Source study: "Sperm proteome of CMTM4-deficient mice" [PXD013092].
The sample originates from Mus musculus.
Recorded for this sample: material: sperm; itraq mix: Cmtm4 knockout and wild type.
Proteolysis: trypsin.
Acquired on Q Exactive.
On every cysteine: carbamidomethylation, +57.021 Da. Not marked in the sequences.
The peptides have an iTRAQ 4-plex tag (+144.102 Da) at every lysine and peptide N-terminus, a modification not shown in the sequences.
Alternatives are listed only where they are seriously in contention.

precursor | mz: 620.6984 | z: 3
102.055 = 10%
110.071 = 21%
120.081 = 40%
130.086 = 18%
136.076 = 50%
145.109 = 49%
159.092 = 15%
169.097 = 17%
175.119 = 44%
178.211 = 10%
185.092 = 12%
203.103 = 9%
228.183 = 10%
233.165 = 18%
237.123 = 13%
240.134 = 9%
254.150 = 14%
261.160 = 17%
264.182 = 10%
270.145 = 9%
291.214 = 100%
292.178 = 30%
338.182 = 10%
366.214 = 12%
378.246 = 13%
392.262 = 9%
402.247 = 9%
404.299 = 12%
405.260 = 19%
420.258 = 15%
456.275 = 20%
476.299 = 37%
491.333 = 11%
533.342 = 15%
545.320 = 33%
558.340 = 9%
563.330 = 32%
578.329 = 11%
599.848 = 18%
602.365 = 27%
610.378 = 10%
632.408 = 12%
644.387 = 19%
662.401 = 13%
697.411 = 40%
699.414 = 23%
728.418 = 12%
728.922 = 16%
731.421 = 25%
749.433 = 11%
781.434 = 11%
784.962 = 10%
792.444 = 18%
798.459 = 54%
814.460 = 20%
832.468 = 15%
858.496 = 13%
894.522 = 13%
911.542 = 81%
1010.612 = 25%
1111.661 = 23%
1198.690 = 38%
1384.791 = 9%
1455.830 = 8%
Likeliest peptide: FLASVSTVLTSKYR
Confidence: toss-up
Other contenders: FIASVSTVLTSKYR - toss-up
Precursor neutral mass: 1859.073 Da
Ions assigned for the leading candidate:
102.055 = 10% ?
110.071 = 21% ?
120.081 = 40% immonium F
130.086 = 18% ?
136.076 = 50% immonium Y
145.109 = 49% cleaved tag
159.092 = 15% ?
169.097 = 17% ?
175.119 = 44% y1
178.211 = 10% ?
185.092 = 12% ?
203.103 = 9% ?
228.183 = 10% ?
233.165 = 18% ?
237.123 = 13% ?
240.134 = 9% ?
254.150 = 14% ?
261.160 = 17% ?
264.182 = 10% a1
270.145 = 9% ?
291.214 = 100% ?
292.178 = 30% b1
338.182 = 10% y2
366.214 = 12% ?
378.246 = 13% ?
392.262 = 9% ?
402.247 = 9% ?
404.299 = 12% ?
405.260 = 19% b2
420.258 = 15% ?
456.275 = 20% y6++
476.299 = 37% b3
491.333 = 11% ?
533.342 = 15% ?
545.320 = 33% b4-H2O
558.340 = 9% ?
563.330 = 32% b4
578.329 = 11% ?
599.848 = 18% y9++
602.365 = 27% ?
610.378 = 10% y3
632.408 = 12% ?
644.387 = 19% b5-H2O
662.401 = 13% b5
697.411 = 40% y4
699.414 = 23% ?
728.418 = 12% y12++
728.922 = 16% y12++ 13C
731.421 = 25% b6-H2O
749.433 = 11% b6
781.434 = 11% y5-NH3
784.962 = 10% y13++
792.444 = 18% ?
798.459 = 54% y5
814.460 = 20% ?
832.468 = 15% b7-H2O
858.496 = 13% ?
894.522 = 13% y6-NH3
911.542 = 81% y6
1010.612 = 25% y7
1111.661 = 23% y8
1198.690 = 38% y9
1384.791 = 9% y11
1455.830 = 8% y12